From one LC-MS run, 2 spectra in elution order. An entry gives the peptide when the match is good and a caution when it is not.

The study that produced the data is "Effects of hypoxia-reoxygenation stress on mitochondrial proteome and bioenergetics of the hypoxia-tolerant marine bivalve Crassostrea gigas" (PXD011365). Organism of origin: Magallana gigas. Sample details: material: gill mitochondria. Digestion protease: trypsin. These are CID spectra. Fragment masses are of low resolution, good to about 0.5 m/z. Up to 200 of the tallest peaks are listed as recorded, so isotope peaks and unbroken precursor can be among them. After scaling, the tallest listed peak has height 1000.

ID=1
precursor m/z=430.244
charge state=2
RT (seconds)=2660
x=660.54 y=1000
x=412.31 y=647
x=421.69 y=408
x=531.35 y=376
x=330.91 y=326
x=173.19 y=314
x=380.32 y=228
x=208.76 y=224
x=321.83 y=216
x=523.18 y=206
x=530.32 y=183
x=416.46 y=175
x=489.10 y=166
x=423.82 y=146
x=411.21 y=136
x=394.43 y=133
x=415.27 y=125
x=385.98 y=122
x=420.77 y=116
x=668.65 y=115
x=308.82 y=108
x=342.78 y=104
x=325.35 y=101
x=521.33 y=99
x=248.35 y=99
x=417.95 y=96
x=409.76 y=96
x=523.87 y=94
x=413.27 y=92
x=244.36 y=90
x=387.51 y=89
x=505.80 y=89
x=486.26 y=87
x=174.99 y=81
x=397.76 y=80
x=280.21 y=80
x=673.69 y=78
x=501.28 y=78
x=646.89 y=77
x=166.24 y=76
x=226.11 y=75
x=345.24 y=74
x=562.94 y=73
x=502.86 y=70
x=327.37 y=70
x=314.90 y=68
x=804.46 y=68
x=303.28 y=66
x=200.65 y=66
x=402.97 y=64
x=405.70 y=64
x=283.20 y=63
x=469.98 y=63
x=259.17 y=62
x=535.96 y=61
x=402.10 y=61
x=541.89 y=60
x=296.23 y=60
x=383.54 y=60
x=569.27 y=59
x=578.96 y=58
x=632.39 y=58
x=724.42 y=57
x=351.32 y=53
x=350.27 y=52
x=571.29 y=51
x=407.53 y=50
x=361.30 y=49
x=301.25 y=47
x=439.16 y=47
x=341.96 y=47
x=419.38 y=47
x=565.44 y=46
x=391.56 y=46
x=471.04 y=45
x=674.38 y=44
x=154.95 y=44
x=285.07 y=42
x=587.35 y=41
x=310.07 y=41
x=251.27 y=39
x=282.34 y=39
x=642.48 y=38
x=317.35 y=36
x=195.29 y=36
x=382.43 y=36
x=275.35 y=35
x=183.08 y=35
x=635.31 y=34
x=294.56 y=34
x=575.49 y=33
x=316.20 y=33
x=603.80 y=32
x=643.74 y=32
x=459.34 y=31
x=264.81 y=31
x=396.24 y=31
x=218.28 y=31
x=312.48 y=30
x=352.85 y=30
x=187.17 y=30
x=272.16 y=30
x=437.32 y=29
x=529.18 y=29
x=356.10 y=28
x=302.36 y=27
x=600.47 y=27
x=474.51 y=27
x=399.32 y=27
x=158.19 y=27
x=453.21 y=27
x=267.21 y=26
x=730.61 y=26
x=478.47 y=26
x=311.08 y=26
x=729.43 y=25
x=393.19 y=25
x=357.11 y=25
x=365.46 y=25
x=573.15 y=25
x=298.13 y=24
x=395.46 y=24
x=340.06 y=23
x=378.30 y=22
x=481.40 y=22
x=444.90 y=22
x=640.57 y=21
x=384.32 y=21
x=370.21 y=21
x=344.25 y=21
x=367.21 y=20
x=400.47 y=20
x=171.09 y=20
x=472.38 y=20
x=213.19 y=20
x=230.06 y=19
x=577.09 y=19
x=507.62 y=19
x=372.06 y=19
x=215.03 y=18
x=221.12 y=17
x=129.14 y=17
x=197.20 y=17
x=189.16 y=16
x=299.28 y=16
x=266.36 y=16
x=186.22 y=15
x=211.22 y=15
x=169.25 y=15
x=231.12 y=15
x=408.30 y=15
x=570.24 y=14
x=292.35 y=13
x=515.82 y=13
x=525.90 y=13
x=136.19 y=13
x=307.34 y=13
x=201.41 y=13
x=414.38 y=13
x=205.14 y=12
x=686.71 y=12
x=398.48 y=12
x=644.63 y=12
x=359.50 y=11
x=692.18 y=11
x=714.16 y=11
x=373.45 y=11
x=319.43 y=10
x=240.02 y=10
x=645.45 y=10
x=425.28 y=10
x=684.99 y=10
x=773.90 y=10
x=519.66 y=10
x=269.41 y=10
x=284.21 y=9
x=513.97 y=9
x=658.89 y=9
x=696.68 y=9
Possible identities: not identified

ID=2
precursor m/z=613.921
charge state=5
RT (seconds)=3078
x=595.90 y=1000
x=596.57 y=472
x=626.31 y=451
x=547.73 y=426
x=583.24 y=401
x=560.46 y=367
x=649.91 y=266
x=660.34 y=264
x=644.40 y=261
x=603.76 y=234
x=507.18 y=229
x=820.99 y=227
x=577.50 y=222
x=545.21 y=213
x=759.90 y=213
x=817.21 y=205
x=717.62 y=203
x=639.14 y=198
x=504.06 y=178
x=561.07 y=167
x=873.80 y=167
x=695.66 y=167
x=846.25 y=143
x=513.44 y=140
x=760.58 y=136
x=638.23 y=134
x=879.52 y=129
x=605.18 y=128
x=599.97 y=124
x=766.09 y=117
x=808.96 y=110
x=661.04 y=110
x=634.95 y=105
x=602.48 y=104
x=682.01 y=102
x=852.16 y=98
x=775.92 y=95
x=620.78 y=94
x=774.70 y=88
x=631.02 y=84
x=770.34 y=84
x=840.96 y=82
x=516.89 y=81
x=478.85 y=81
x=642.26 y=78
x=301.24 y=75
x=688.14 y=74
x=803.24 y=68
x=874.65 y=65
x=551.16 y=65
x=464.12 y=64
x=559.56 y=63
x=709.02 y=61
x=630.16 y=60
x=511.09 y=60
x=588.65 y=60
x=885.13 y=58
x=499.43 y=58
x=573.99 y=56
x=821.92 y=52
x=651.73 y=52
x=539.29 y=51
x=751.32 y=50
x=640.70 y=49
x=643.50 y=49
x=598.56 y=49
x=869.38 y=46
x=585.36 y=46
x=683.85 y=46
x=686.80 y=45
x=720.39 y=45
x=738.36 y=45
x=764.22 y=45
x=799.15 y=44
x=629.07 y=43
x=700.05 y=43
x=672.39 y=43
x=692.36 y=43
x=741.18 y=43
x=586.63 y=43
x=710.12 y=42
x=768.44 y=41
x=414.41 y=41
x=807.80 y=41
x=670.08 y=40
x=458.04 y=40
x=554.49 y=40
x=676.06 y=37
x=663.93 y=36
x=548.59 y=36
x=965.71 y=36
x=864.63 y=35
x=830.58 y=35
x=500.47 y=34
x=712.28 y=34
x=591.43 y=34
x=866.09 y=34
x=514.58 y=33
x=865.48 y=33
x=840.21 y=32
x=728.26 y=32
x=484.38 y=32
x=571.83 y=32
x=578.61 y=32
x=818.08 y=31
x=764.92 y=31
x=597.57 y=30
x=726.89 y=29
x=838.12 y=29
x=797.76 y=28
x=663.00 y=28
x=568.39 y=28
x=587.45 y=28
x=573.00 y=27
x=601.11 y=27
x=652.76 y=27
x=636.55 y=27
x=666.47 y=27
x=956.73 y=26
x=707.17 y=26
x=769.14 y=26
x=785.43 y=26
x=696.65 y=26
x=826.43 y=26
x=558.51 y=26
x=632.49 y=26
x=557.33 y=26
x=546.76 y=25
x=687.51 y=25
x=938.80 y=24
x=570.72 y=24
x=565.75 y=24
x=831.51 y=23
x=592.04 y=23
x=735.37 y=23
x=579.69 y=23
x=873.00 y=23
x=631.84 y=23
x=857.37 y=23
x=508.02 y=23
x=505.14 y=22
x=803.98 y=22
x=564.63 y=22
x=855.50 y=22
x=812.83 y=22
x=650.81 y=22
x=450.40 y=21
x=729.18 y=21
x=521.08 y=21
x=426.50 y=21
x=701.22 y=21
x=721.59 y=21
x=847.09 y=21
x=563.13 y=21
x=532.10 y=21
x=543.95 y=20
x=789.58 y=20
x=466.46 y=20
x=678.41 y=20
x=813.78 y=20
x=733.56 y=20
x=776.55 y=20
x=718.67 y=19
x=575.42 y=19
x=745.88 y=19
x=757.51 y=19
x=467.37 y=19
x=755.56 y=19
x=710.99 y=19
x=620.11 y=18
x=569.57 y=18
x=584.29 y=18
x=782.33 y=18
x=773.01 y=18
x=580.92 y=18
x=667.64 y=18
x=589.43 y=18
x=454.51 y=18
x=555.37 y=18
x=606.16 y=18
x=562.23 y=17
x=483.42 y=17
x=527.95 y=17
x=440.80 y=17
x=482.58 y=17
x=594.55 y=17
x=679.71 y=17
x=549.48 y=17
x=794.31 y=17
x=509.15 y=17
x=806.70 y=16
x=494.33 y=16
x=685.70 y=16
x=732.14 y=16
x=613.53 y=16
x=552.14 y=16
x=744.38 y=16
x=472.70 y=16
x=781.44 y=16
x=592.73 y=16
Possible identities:
1) FDQKKDHYLTLENNEALHQVEVLPGK (0.95)
Ions assigned:
478.85 y13^3
513.44 y5
514.58 y5+i
516.89 y14^3
545.21 b13^3
560.46 y10^2
583.24 b14^3
595.90 y11^2
626.31 b15^3
639.14 b10^2
649.91 b16^3
695.66 b11^2
717.62 y13^2
759.90 b12^2
774.70 y14^2
775.92 b19^3
817.21 b13^2
873.80 b14^2